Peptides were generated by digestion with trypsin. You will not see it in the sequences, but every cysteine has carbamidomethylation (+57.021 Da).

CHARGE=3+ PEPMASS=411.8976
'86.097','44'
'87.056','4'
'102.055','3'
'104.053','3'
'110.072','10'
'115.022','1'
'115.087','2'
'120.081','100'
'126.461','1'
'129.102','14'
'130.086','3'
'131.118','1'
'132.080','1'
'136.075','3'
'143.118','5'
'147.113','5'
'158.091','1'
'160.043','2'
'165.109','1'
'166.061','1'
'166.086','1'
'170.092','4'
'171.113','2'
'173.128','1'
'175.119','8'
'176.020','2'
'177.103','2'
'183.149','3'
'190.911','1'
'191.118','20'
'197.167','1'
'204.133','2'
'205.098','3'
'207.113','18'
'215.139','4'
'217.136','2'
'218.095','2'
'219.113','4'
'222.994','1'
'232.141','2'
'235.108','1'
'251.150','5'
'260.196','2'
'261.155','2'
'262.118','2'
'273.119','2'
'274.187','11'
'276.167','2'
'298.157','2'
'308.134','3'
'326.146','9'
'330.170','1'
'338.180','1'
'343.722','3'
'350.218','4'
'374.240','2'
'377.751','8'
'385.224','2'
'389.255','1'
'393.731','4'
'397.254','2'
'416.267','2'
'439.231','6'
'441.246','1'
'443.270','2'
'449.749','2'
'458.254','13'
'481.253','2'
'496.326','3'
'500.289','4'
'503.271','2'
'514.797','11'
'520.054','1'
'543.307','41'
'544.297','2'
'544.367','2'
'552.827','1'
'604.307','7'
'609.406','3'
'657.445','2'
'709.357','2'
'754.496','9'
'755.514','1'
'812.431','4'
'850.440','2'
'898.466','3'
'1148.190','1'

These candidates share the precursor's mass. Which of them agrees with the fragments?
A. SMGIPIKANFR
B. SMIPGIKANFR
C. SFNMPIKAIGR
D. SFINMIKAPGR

Option C. Tally of matched b and y ions: 1 for A, 1 for B, 10 for C and 4 for D.

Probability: 0.95
Peak identities: 120.081 = imm(F) | 86.097 = imm(L/I) | 207.113 = a2 | 754.496 = y7 | 175.119 = y1 | 377.751 = y7^2 | 143.118 = internal IG-CO | 500.289 = y9^2 | 87.056 = imm(N) | 104.053 = imm(M) | 262.118 = internal FN | 544.367 = y5 | 416.267 = y4 | 171.113 = internal IG | 443.270 = y8^2 | 657.445 = y6 | 232.141 = y2 | 235.108 = b2 | 158.091 = y1-NH3